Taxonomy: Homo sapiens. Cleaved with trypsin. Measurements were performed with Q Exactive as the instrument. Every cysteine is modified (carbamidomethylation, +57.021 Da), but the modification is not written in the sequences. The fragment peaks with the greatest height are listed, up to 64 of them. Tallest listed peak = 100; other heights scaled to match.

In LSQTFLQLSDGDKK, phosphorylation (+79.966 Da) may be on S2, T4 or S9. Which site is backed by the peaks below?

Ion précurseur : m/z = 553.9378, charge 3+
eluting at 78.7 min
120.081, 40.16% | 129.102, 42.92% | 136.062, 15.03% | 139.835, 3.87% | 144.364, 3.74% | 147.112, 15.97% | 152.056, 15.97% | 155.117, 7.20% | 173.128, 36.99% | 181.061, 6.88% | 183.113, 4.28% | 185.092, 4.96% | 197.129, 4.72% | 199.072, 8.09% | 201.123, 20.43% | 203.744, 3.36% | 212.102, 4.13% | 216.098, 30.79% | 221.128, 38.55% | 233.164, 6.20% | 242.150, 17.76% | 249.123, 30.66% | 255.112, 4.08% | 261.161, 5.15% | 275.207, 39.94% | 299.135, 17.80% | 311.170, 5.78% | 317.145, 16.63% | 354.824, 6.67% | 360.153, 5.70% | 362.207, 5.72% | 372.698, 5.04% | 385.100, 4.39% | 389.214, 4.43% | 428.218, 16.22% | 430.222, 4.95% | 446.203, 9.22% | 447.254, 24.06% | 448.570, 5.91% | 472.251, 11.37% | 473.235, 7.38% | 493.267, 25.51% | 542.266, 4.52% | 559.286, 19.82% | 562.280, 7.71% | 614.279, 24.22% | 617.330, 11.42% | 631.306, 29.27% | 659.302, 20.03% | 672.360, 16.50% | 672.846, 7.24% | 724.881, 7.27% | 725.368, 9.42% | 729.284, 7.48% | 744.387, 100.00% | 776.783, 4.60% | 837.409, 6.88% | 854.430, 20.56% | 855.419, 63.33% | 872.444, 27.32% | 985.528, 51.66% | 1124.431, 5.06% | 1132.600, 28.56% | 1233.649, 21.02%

Localized to S9: LSQTFLQLS(+79.97)DGDKK. For y9++ at 542.266 and y6+ at 729.284, S9 gives a match and placement on T4 gives none. When tested against b2+ at 201.123, y9++ at 542.266 and y6+ at 729.284, the placement at S9 holds and the placement at S2 does not.

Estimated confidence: 99%
Peaks accounted for: y1+ 147.112, y2+ 275.207, y4+ 447.254, y5+ 562.280, y6+ 729.284, y9++ 542.266, b2+ 201.123, b4+ 430.222, y1-H2O+ 129.102, y6-H3PO4+ 631.306, y7-H3PO4+ 744.387, y7-H3PO4++ 372.698, y8-H3PO4+ 872.444, y9-H3PO4+ 985.528, y9-H3PO4++ 493.267, y10-H3PO4+ 1132.600, y11-H3PO4+ 1233.649, y11-H3PO4++ 617.330, y13-H3PO4++ 724.881, b2-H2O+ 183.113, b3-H2O+ 311.170, b5-H2O+ 559.286, b6-H2O+ 672.360, a2+ 173.128, int. SQ 216.098, int. TF-CO 221.128, int. FL-CO 233.164, int. LQ 242.150, int. TF 249.123, int. FL 261.161, int. SQT-H2O 299.135, int. SQT 317.145, int. TFL 362.207, int. FLQ 389.214, imm(F) 120.081